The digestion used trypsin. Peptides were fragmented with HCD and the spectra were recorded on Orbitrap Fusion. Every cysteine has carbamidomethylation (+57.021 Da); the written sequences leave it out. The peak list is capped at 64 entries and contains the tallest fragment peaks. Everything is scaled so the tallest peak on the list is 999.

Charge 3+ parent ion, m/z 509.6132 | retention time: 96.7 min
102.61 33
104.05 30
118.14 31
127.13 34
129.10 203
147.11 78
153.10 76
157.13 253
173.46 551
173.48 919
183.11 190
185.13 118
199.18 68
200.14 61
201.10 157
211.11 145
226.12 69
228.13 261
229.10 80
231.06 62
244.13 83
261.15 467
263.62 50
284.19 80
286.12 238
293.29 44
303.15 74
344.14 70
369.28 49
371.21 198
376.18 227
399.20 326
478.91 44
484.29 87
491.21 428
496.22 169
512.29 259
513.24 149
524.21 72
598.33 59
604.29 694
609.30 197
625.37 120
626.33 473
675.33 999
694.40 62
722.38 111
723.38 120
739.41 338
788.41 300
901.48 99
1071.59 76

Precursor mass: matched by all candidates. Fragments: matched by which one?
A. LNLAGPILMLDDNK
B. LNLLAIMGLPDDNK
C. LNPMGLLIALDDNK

C

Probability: 99%
Peak labels: 147.11 y1, 261.15 y2, 376.18 y3, 491.21 y4, 604.29 y5, 675.33 y6, 788.41 y7, 1071.59 y10, 228.13 b2, 513.24 b5, 626.33 b6, 739.41 b7, 129.10 y1-H2O, 244.13 y2-NH3, 211.11 b2-NH3, 496.22 b5-NH3, 609.30 b6-NH3, 722.38 b7-NH3, 200.14 a2, 598.33 a6, 157.13 int. IA-CO, 185.13 int. IA, 201.10 int. PM-CO, 229.10 int. PM, 231.06 int. DD, 284.19 int. GLL, 286.12 int. PMG, 344.14 int. LDD, 399.20 int. PMGL, 512.29 int. PMGLL, 625.37 int. PMGLLI, 104.05 M immonium